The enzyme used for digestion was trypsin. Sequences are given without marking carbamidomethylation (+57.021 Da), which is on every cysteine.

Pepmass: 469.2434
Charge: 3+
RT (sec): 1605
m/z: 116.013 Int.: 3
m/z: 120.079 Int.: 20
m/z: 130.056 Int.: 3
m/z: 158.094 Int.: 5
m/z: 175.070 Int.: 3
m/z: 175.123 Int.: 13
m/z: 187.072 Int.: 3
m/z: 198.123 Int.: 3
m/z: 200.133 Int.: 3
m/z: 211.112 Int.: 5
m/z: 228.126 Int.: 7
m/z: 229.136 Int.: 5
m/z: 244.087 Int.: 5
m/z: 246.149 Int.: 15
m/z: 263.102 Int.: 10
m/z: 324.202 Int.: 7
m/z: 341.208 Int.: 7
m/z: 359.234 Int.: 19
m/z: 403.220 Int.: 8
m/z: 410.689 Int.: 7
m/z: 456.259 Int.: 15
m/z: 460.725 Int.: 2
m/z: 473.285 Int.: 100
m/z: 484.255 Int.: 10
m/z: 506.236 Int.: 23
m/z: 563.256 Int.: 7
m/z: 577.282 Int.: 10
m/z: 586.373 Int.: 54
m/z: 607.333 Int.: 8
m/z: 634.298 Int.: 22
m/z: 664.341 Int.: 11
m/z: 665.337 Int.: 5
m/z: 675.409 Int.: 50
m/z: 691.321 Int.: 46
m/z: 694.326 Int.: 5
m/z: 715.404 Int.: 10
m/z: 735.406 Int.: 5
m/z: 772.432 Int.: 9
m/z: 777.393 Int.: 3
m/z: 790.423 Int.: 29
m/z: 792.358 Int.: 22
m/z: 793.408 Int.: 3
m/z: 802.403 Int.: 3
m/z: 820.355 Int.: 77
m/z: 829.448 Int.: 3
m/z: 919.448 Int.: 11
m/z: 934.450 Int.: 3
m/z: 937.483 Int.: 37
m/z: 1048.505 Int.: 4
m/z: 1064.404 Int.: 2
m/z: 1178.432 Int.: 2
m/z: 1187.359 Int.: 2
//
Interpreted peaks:
| m/z | ion |
|---|---|
| 473.285 | y4 |
| 820.355 | b8 |
| 586.373 | y5 |
| 691.321 | b7 |
| 506.236 | b4 |
| 634.298 | b6 |
| 359.234 | y3 |
| 456.259 | y4-NH3 |
| 715.404 | y6 |
| 577.282 | b5 |
| 772.432 | y7 |
| 410.689 | b8++ |
| 158.094 | y1-NH3 |
| 187.072 | int(AD) |
| 829.448 | y8 |
Proposed peptide: YRADAGGELNLAR
Conf.: 0.99
Calculated monoisotopic mass: 1404.7110 Da; Mass error: -1.9 ppm; Intensity explained: 54%; Bond coverage: 7 of 12; Order not shown by the fragments: Y1-D4, L11-R13